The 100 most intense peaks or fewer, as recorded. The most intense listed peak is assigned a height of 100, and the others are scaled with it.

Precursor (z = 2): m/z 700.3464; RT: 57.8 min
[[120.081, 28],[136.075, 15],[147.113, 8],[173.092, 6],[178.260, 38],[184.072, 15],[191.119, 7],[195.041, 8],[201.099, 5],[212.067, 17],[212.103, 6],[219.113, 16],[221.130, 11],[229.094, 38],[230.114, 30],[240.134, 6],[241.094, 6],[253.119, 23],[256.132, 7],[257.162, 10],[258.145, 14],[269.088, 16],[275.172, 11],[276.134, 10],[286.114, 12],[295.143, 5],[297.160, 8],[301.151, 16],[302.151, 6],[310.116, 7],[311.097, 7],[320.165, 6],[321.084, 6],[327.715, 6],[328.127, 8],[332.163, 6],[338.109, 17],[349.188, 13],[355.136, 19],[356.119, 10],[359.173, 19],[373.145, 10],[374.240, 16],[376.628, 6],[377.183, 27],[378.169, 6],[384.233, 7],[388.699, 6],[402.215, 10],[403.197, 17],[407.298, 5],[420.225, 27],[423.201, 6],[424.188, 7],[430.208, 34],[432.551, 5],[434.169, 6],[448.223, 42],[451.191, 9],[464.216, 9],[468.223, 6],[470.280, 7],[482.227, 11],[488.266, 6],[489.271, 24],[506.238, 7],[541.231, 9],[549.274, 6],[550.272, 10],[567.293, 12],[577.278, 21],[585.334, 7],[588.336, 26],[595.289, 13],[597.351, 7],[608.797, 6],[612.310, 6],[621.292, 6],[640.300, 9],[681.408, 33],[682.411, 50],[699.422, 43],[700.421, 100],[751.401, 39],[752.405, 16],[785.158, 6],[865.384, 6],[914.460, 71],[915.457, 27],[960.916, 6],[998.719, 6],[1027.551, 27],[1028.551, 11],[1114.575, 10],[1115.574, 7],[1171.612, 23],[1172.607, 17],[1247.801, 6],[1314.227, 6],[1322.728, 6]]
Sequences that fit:
1) NNGSIYYVDVQK	99%
Modifications: none
Molecular formula: C62H94N16O21
Precursor mass error: +0.2 ppm
Matched intensity: 35%
Bonds covered: 10 of 11
From protein: SH3KBP1-binding protein 1 (SHKBP1, Q8TBC3)
Protein positions: 342-353
Order not fixed by the main ion series: none
What each peak is:
imm(Y): 136.075
y1: 147.113
a2: 201.099
b2-NH3: 212.067
b2: 229.094
y2-H2O: 257.162
y2-NH3: 258.145
b3-NH3: 269.088
y2: 275.172
b3: 286.114
b4-H2O: 355.136
b4-NH3: 356.119
b4: 373.145
y3: 374.240
int YVD: 378.169
b5-H2O: 468.223
y4: 489.271
int YYVD: 541.231
y9-NH3²⁺: 549.274
y5: 588.336
y6: 751.401
y6 13C: 752.405
y7: 914.460
y7 13C: 915.457
y8: 1027.551
y8 13C: 1028.551
y9: 1114.575
y9 13C: 1115.574
y10: 1171.612
y10 13C: 1172.607

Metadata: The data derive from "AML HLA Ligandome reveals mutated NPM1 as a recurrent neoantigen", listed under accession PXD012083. Sample organism: Homo sapiens. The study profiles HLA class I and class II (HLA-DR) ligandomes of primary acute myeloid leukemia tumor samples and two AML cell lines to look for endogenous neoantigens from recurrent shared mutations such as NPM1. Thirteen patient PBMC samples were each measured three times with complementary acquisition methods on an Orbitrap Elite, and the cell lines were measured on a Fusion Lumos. Experimental condition: clinical group: acute myeloid leukemia; extract: HLA-bound peptides (immunoprecipitation). No protease step here; the peptides were measured undigested. Tandem mass spectra were obtained by HCD.